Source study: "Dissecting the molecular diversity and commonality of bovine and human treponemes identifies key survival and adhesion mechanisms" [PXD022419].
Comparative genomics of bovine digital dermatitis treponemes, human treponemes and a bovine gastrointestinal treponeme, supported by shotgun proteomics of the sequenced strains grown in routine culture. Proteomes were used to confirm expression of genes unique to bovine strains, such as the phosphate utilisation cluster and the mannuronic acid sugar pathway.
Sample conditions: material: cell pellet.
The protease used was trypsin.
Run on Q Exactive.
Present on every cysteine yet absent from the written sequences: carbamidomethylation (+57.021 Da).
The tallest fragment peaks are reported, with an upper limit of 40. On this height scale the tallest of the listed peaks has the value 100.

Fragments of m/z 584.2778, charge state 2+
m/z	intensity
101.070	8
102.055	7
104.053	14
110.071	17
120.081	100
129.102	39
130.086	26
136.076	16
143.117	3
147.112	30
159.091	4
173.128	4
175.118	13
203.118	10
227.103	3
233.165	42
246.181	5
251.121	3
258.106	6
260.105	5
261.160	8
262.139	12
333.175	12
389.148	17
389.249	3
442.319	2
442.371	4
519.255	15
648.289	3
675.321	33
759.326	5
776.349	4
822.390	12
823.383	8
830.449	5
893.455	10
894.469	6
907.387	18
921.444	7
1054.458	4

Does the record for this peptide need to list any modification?
No, none.

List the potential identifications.
IFMQEWADK (almost certain, 99%)

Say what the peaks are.
101.07 immonium Q
102.06 immonium E
104.05 immonium M
120.08 immonium F
129.10 y1-H2O
130.09 y1-NH3
147.11 y1
159.09 immonium W
233.17 a2
258.11 internal QE
260.11 internal MQ
261.16 b2
262.14 y2
333.18 y3
389.15 internal MQE
519.26 y4
648.29 y5
759.33 y6-NH3
776.35 y6
907.39 y7
1054.46 y8

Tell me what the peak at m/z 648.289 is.
m/z 648.289 is assigned as y5, that is, the last 5 residues (EWADK), charge 1+.

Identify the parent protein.
Alpha-D-phosphohexomutase alpha/beta/alpha domain-containing protein (HMPREF9195_00290, A0AA87TH41, Treponema medium), residues 514 to 522.

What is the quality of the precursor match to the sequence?
The calculated m/z equals 584.2788; accordingly, the error equals -1.7 ppm.